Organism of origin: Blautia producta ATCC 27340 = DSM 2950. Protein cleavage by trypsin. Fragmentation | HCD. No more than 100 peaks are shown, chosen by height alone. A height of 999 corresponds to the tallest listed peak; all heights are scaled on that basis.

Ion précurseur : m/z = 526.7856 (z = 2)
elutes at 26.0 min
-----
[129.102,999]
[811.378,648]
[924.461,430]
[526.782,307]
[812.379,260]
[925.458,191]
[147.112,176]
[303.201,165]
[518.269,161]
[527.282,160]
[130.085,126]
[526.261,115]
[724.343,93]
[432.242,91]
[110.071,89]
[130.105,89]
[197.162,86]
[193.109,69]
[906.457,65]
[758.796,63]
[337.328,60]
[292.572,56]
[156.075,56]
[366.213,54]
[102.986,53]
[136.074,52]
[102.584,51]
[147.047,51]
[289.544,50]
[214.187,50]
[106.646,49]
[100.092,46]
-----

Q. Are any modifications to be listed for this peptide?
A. None.

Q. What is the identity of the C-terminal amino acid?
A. That is lysine (K).

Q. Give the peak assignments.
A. 147.112 -> y1 | 303.201 -> y3 | 432.242 -> y4 | 724.343 -> y6 | 811.378 -> y7 | 924.461 -> y8 | 906.457 -> b8 | 129.102 -> y1-H2O | 130.085 -> y1-NH3 | 214.187 -> a2 | 518.269 -> precursor-NH3^2 | 526.782 -> precursor^2 | 136.074 -> Y immonium | 130.105 -> y1-H2O+i | 527.282 -> precursor^2+i | 812.379 -> y7+i | 925.458 -> y8+i

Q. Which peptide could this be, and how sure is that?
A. KLSYEEGVK [0.99]